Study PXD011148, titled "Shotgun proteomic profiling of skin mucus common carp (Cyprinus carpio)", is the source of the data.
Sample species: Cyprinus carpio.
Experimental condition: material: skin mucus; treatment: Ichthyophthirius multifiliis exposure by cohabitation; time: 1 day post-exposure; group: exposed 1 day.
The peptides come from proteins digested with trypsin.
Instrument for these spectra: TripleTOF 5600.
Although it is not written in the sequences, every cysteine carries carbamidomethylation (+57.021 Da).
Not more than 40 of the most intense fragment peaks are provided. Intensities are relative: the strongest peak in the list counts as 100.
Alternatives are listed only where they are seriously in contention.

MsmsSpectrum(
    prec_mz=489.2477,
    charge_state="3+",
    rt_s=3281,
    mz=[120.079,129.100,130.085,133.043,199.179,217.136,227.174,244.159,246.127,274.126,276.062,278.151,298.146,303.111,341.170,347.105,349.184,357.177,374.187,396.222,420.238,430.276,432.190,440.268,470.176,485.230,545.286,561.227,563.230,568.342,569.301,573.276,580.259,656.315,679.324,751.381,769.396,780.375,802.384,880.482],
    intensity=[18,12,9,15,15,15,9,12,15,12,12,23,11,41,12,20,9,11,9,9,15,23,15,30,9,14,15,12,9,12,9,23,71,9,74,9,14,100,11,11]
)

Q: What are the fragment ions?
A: 130.085 (y1-NH3), 133.043 (immonium C(cam)), 199.179 (a2), 227.174 (b2), 276.062 (internal-DC), 278.151 (y2), 303.111 (internal-CAA), 349.184 (y3), 432.190 (internal-TVCA), 563.230 (y5-NH3), 573.276 (b5), 580.259 (y5), 679.324 (y6), 769.396 (b7-H2O), 780.375 (y7)

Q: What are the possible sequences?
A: LLADCITVCAAMK - 99%